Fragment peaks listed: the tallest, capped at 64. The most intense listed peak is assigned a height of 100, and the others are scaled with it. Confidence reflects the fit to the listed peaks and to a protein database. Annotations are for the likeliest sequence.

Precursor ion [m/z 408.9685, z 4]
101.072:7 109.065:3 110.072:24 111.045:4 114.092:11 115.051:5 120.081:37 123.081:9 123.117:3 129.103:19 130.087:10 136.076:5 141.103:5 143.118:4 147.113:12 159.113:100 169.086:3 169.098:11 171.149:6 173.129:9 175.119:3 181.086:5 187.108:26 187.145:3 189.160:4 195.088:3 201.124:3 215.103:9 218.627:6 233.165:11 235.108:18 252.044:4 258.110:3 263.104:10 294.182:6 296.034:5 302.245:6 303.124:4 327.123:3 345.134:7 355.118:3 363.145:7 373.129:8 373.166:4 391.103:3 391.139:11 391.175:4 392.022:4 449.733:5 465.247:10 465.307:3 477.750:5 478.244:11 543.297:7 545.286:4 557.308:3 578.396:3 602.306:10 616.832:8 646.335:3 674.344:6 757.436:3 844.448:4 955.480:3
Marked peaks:
147.113,y1
294.182,y2
465.247,y4
602.306,y5
844.448,y6
543.297,y8^2
616.832,y9^2
674.344,y10^2
187.108,b2
129.103,y1-18
130.087,y1-17
955.480,y7-17
478.244,y7-17^2
169.098,b2-18
159.113,a2
195.088,internal-HG
215.103,internal-VD
235.108,internal-DF-28
263.104,internal-DF
101.072,immonium Q
110.072,immonium H
120.081,immonium F
Candidate: SVVDFIQK(gg)HGNFK
Probability correct: 0.99
Modifications: a diglycine remnant of ubiquitin on K8
Elemental formula: C74H113N21O21
Theoretical neutral mass: 1631.8420 Da
Precursor error: +1.8 ppm
Intensity explained: 63%
From protein: Carboxypeptidase A4 (CPA4, Q9UI42)
Position in protein: 290-302

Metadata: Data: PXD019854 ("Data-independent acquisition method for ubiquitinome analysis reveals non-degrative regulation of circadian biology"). The sample is from Homo sapiens. The study develops a data-independent acquisition workflow for antibody-enriched diGly (ubiquitin remnant) peptides and applies it to TNF signaling and the circadian ubiquitinome in human cell lines. Recorded for this sample: strain: U2OS; material: cells; treatment: MG132 (proteasome inhibitor); dose: 10 µM; time: 4 h; medium: DMEM with 10% fetal bovine serum; extract: diGly (K-ε-GG) antibody enrichment; fraction: pool P2. The digestion used trypsin. The instrument in this experiment was Q Exactive; ions were fragmented by HCD.